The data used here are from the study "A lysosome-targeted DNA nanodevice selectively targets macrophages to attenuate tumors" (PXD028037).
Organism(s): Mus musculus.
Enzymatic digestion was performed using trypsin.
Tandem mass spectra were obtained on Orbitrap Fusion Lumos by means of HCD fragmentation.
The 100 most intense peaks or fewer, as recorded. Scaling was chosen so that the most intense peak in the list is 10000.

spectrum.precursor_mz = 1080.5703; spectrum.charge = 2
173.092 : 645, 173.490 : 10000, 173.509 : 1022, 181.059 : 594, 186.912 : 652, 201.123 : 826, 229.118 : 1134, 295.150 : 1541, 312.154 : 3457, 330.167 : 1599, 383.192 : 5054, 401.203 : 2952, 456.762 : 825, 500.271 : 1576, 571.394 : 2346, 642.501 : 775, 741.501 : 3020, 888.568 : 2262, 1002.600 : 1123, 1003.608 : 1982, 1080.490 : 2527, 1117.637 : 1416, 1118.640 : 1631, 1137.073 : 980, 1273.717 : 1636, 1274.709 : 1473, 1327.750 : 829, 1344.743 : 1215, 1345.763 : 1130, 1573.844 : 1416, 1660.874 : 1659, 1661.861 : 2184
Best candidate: DLTAVSN[+0.9840]NAGVDNFGLGLLLR
Certainty: very low, 25%
Other contenders: DLTAVSNN[+0.9840]AGVDNFGLGLLLR - very low, 15%
The peaks do not settle the modification site.
Observed mass: 2159.126 Da
Peak annotations (top candidate): 383.192: b4-H2O, 312.154: b3-H2O, 741.501: y7, 401.203: b4, 571.394: y5, 888.568: y8, 1660.874: y16, 1273.717: y12, 1118.640: y10 13C, 330.167: b3, 500.271: b5, 1274.709: y12 13C, 1117.637: y10, 1573.844: y15, 1344.743: y13, 229.118: b2, 1002.600: y9, 1327.750: y13-NH3, 201.123: a2, 173.092: internal TA